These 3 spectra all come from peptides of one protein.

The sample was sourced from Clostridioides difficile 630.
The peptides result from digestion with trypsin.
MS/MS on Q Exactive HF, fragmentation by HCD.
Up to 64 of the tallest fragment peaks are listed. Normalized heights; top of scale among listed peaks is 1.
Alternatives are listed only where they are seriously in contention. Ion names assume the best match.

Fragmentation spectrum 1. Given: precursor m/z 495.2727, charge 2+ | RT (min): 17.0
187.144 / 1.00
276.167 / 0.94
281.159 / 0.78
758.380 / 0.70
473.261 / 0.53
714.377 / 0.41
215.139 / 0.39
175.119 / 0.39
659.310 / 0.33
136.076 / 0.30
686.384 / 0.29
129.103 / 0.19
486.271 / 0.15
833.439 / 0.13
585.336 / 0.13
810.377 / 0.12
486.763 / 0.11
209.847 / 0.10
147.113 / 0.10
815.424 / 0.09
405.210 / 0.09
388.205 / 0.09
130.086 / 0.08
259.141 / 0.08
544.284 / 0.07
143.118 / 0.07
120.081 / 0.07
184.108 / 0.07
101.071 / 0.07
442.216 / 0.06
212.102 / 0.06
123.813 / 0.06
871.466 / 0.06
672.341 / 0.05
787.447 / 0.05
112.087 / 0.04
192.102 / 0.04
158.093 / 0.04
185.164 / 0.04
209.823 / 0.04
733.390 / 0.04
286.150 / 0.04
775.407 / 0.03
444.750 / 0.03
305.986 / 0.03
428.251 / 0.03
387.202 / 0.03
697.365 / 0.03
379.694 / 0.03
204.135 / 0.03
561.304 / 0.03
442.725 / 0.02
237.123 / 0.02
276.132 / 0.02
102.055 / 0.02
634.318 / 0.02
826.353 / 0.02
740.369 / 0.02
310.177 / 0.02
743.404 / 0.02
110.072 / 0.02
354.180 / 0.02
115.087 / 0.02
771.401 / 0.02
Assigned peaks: 175.119 [y1], 276.167 [y2], 405.210 [y3], 281.159 [y4^2], 775.407 [y6], 388.205 [y6^2], 444.750 [y7^2], 215.139 [b2], 585.336 [b5], 714.377 [b6], 815.424 [b7], 158.093 [y1-NH3], 259.141 [y2-NH3], 387.202 [y3-H2O], 544.284 [y4-NH3], 659.310 [y5-NH3], 758.380 [y6-NH3], 379.694 [y6-NH3^2], 871.466 [y7-NH3], 187.144 [a2], 686.384 [a6], 486.271 [p-H2O^2], 486.763 [p-NH3^2], 286.150 [int. RE], 102.055 [E immonium], 112.087 [R-NH3 immonium]
Ranking:
* TLVDRETR (0.99)

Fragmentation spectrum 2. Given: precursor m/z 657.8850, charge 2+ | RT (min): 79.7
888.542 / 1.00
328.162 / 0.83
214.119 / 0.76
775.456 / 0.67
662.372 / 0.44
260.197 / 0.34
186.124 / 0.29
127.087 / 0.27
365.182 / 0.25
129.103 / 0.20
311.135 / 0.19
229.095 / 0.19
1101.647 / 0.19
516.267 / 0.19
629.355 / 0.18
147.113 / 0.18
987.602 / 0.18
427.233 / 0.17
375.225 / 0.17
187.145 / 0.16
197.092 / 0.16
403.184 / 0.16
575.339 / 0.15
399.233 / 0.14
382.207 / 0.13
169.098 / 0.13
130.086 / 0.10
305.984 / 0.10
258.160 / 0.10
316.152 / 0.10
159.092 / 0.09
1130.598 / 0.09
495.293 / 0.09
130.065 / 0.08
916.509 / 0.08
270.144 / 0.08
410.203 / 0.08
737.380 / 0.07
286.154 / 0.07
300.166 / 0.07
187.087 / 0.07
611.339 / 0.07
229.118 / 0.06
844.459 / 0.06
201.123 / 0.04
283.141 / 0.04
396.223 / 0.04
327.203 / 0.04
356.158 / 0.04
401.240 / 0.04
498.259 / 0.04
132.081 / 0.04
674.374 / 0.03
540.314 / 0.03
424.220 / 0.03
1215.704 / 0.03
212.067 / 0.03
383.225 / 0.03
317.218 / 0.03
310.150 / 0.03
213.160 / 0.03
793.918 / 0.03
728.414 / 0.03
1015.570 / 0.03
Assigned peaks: 147.113 [y1], 260.197 [y2], 375.225 [y3], 575.339 [y5], 662.372 [y6], 775.456 [y7], 888.542 [y8], 987.602 [y9], 1101.647 [y10], 1215.704 [y11], 214.119 [b2], 328.162 [b3], 427.233 [b4], 540.314 [b5], 129.103 [y1-H2O], 130.086 [y1-NH3], 197.092 [b2-NH3], 310.150 [b3-H2O], 311.135 [b3-NH3], 410.203 [b4-NH3], 186.124 [a2], 300.166 [a3], 399.233 [a4], 201.123 [int. LS], 213.160 [int. VI], 229.095 [int. NN], 229.118 [int. LD], 316.152 [int. SLD], 327.203 [int. NVI], 401.240 [int. ILSS], 403.184 [int. SSLD]
Ranking:
* VNNVILSSLDIK (0.99)

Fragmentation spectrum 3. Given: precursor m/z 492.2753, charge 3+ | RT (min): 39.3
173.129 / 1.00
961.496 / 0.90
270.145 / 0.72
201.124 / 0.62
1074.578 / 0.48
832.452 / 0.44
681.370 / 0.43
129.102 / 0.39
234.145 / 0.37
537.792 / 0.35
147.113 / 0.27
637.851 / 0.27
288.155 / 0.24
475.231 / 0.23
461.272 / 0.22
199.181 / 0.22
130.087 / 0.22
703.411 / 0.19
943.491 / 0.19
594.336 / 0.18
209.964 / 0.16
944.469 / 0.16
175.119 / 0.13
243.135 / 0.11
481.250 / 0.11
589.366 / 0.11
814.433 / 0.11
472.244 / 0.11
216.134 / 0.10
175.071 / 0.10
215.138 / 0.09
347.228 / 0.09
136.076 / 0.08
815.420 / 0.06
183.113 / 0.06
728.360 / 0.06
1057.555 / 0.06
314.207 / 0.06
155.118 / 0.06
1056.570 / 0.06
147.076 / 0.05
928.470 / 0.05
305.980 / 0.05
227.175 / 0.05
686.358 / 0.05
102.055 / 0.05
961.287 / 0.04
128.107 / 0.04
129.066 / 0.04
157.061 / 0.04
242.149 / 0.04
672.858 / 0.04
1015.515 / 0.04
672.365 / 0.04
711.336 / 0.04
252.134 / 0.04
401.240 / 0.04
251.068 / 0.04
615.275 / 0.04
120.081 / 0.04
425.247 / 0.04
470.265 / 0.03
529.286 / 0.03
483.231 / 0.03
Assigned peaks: 147.113 [y1], 234.145 [y2], 347.228 [y3], 461.272 [y4], 589.366 [y5], 703.411 [y6], 832.452 [y7], 961.496 [y8], 481.250 [y8^2], 1074.578 [y9], 537.792 [y9^2], 594.336 [y10^2], 637.851 [y11^2], 681.370 [y12^2], 201.124 [b2], 288.155 [b3], 401.240 [b4], 129.102 [y1-H2O], 130.087 [y1-NH3], 216.134 [y2-H2O], 815.420 [y7-NH3], 943.491 [y8-H2O], 944.469 [y8-NH3], 472.244 [y8-H2O^2], 1056.570 [y9-H2O], 1057.555 [y9-NH3], 672.365 [y12-H2O^2], 672.858 [y12-NH3^2], 183.113 [b2-H2O], 270.145 [b3-H2O], 173.129 [a2], 147.076 [int. SS-CO], 157.061 [int. SS-H2O], 175.071 [int. SS], 199.181 [int. LL-CO], 215.138 [int. LE-CO], 227.175 [int. LL], 243.135 [int. LE], 314.207 [int. SLL], 102.055 [E immonium]
Ranking:
* ISSLLEENKNLSK (0.99)

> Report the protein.
Alanine--tRNA ligase (alaS, Q18BE7).

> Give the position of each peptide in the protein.
TLVDRETR (552-559), VNNVILSSLDIK (618-629), ISSLLEENKNLSK (734-746).

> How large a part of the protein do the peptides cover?
Sequence coverage is 4% (33 of 879 residues).